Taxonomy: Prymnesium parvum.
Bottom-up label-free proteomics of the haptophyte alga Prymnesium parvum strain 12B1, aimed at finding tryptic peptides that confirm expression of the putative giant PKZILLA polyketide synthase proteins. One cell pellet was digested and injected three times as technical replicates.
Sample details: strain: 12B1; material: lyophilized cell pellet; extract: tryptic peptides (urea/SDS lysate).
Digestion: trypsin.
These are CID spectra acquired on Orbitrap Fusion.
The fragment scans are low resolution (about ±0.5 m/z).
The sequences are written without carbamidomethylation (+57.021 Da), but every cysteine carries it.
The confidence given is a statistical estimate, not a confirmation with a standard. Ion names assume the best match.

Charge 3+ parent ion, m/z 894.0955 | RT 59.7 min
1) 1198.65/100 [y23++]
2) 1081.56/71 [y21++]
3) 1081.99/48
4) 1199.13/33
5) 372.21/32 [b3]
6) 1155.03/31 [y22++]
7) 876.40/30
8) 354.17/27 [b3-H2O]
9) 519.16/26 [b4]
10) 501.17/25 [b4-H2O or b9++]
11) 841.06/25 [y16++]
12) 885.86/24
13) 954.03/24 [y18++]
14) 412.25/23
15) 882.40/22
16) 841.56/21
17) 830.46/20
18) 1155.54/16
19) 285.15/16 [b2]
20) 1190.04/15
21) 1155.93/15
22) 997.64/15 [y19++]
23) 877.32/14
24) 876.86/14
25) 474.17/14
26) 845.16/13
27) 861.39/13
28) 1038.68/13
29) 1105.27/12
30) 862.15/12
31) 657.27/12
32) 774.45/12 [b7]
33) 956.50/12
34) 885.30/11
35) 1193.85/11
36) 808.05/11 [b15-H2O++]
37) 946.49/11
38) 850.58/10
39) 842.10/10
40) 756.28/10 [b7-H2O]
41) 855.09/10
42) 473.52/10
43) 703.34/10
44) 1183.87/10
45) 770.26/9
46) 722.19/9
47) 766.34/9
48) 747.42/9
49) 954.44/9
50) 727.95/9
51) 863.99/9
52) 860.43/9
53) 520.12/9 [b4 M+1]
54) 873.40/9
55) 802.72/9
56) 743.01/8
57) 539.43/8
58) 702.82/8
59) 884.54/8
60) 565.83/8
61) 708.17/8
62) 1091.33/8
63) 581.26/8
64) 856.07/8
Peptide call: FHSFPASPEPSYSTPGRPPPANPSR
Estimated probability: 0.90
Backbone bonds with an ion: 6 of 24
Protein: Magnesium transporter (AB1Y20_021554, A0AB34JMI6)
Residues: 471-495
Order taken from the database: F1-H2, P5-A6, P8-E9, P10-R25